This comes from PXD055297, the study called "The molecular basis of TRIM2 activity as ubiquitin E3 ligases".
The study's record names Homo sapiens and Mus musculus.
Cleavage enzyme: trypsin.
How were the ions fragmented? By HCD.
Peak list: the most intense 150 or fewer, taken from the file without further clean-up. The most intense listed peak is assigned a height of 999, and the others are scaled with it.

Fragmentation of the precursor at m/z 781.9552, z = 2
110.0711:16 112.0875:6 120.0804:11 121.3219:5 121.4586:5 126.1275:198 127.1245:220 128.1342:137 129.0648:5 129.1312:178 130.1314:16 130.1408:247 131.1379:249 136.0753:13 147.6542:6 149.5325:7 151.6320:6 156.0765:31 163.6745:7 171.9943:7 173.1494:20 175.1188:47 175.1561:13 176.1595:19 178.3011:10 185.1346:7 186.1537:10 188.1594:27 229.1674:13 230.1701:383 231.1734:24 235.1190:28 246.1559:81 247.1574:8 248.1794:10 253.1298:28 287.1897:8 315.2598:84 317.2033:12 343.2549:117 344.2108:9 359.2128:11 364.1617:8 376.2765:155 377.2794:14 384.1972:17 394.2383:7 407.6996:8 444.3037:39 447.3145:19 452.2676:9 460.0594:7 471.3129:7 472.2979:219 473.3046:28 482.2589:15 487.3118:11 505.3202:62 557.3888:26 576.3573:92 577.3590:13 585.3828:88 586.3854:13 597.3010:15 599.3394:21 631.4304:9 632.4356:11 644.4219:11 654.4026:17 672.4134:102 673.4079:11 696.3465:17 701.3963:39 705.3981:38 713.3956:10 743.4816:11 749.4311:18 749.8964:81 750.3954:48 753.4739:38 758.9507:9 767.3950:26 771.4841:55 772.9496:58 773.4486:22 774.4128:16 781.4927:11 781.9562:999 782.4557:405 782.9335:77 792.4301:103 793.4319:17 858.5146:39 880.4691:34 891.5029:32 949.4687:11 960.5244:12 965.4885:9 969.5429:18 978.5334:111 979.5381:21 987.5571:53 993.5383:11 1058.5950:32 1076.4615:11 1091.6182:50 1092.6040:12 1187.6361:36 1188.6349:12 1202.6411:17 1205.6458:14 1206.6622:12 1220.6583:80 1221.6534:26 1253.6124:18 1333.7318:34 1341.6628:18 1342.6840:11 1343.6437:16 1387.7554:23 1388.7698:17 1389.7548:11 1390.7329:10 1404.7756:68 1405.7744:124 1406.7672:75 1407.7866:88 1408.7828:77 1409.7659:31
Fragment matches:
m/z 126.1275: tag reporter
m/z 127.1245: tag reporter
m/z 128.1342: tag reporter
m/z 129.1312: tag reporter
m/z 130.1314: tag reporter
m/z 130.1408: tag reporter
m/z 131.1379: tag reporter
m/z 230.1701: tag ion
m/z 231.1734: tag ion isotope
m/z 315.2598: a_1+
m/z 343.2549: b_1+
m/z 376.2765: y_1+
m/z 377.2794: y_1+ isotope
m/z 444.3037: a_2+
m/z 472.2979: b_2+
m/z 473.3046: b_2+ isotope
m/z 487.3118: y_2-H2O+
m/z 505.3202: y_2+
m/z 557.3888: a_3+
m/z 576.3573: y_3+
m/z 577.3590: y_3+ isotope
m/z 585.3828: b_3+
m/z 586.3854: b_3+ isotope
m/z 644.4219: a_4+
m/z 654.4026: b_4-H2O+
m/z 672.4134: b_4+
m/z 705.3981: y_4+
m/z 753.4739: b_5-H2O+
m/z 771.4841: b_5+
m/z 772.9496: parent-H2O++
m/z 773.4486: parent-H2O++ isotope
m/z 781.9562: parent++
m/z 782.4557: parent++ isotope
m/z 792.4301: y_5+
m/z 793.4319: y_5+ isotope
m/z 858.5146: b_6+
m/z 891.5029: y_6+
m/z 960.5244: y_7-H2O+
m/z 969.5429: b_7-H2O+
m/z 978.5334: y_7+
m/z 979.5381: y_7+ isotope
m/z 987.5571: b_7+
m/z 1058.5950: b_8+
m/z 1091.6182: y_8+
m/z 1187.6361: b_9+
m/z 1188.6349: b_9+ isotope
m/z 1202.6411: y_9-H2O+
m/z 1220.6583: y_9+
m/z 1221.6534: y_9+ isotope
Sequence: (+229.16)-IEISVSEAEK(+229.16) (almost certain)
Chemical formula: C63[13C]8H121N13[15N]2O23; Calculated mass: 1561.8969 Da; Precursor mass error: -0.7 ppm; Matched intensity: 74%; Bond coverage: 9 of 9; Precursor neutral mass: 1561.896 Da; Order not shown by the fragments: none